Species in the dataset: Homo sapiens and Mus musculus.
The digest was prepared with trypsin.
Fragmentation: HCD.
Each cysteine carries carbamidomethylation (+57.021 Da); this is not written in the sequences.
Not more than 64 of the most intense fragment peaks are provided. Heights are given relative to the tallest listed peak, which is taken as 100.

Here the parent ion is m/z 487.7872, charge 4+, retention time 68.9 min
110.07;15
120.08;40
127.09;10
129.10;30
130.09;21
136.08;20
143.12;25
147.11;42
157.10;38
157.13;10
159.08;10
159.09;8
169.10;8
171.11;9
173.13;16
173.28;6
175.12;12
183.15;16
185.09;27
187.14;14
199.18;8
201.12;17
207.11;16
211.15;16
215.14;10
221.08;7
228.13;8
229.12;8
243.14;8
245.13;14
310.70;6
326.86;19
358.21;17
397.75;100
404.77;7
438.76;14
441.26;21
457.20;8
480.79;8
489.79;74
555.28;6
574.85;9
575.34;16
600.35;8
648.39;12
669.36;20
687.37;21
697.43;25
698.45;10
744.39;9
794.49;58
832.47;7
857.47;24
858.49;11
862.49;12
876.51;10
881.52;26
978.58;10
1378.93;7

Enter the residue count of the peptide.
Residue count: 18.

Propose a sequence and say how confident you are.
IPFLESLGLPSPPRTPVK 98%

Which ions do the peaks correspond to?
120.08 [imm(F)]; 129.10 [y1-H2O]; 130.09 [y1-NH3]; 143.12 [LG-CO internal]; 147.11 [y1]; 157.10 [PS-CO internal]; 171.11 [LG internal]; 173.13 [SL-CO internal]; 183.15 [a2]; 185.09 [PS internal]; 201.12 [SL internal]; 211.15 [b2]; 215.14 [LE-CO internal]; 243.14 [LE internal]; 245.13 [PF internal]; 326.86 [y9+++]; 358.21 [b3]; 397.75 [y7++]; 441.26 [y8++]; 480.79 [y9-H2O++]; 489.79 [y9++]; 574.85 [y11++]; 600.35 [b5]; 669.36 [b6-H2O]; 687.37 [b6]; 697.43 [y6]; 794.49 [y7]; 857.47 [b8]; 881.52 [y8]; 978.58 [y9]

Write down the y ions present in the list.
y1, y6, y7, y8, y9 and y11.

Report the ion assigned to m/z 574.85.
mz=574.85; ion=y11++; description=the last 11 residues (GLPSPPRTPVK), charge 2+

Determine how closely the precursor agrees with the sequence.
Error +0.2 ppm vs. calculated m/z 487.7871.